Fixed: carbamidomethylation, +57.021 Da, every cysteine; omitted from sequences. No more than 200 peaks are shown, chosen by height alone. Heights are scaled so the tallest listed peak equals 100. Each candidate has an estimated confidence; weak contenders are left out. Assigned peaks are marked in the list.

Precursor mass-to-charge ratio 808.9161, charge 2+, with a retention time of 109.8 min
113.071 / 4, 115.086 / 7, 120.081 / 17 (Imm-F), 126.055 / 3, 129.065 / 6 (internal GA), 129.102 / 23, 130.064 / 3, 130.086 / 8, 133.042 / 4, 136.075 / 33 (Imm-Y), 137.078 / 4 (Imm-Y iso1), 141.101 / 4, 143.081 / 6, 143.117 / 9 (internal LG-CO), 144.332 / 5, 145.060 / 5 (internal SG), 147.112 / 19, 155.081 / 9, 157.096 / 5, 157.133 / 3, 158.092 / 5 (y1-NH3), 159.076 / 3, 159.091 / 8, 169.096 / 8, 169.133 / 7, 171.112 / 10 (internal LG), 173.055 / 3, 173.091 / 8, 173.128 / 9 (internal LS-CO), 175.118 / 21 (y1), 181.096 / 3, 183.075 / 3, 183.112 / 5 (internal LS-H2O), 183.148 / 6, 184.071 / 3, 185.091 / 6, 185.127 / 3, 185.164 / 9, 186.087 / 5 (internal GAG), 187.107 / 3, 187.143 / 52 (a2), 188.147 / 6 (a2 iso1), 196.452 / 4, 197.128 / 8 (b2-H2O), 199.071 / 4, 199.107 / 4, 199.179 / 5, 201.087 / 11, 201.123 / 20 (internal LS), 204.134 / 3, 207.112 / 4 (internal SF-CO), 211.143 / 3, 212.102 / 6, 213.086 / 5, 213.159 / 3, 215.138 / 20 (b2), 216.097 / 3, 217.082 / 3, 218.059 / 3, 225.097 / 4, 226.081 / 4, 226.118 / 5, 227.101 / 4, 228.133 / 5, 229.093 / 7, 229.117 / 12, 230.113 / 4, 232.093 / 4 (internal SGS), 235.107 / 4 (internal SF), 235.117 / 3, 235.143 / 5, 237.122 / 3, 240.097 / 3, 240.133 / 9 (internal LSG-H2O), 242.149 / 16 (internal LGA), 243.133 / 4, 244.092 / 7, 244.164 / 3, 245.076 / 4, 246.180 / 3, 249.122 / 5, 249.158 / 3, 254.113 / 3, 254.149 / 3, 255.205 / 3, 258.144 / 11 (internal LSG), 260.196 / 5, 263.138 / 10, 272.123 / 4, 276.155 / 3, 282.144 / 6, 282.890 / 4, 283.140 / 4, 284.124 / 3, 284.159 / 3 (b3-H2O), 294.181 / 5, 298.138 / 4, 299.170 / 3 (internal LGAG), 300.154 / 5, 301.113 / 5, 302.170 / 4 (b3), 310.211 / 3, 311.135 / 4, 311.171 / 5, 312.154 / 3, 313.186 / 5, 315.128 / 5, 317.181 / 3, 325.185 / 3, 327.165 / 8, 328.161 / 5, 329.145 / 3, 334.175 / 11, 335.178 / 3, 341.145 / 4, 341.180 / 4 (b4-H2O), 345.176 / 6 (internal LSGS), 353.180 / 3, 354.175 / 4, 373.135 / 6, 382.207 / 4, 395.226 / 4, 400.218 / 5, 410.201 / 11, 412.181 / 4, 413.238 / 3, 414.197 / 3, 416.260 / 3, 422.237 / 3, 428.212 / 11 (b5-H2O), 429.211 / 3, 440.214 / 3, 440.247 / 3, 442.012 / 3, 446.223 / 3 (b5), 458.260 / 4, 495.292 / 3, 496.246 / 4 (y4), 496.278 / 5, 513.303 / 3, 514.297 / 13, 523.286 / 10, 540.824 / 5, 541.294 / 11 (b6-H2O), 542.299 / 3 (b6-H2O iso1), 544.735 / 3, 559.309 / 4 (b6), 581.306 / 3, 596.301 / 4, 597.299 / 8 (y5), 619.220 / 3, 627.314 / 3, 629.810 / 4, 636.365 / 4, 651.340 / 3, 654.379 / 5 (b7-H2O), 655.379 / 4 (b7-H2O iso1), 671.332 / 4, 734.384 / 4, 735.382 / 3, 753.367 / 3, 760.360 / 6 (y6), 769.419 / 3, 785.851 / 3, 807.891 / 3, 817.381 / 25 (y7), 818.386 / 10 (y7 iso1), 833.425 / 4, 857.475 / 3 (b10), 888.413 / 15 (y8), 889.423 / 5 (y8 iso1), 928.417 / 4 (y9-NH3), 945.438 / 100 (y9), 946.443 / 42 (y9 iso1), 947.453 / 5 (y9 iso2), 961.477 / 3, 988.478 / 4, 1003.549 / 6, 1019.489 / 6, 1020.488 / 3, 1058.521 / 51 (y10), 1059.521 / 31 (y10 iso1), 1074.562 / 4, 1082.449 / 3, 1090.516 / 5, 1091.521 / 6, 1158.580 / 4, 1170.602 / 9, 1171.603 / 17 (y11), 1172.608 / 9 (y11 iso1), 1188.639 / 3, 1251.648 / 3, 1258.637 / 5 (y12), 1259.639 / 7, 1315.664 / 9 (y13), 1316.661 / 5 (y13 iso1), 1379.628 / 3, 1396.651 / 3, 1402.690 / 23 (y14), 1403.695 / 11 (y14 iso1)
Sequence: TLSGSLLGAGYTSSFR
Reliability: confident, 99%
Other contenders: none
PTMs: none; Mass error: -1.8 ppm; Bonds covered: 12 of 15; Protein: UPAR/Ly6 domain-containing protein (A0A671WYM5); Protein positions: 67-82; Organism: Sparus aurata; Neutral mass: 1615.818 Da; Order not fixed by the main ion series: T1-L2, S13-F15
Probably co-isolated: DGQLTVGLVGYPNVGK (2+, m/z 808.93): y1 147.112, b2 173.055, y2 204.134, b3 301.113, b4 414.197, y5 514.297, b7 671.332, y7 734.384, y10 1003.549

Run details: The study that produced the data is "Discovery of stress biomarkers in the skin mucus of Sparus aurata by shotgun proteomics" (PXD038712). The material is from Sparus aurata. Sample conditions: material: skin mucus; treatment: hypoxia. The protein sample was treated with trypsin for digestion. The peptides were measured on Q Exactive.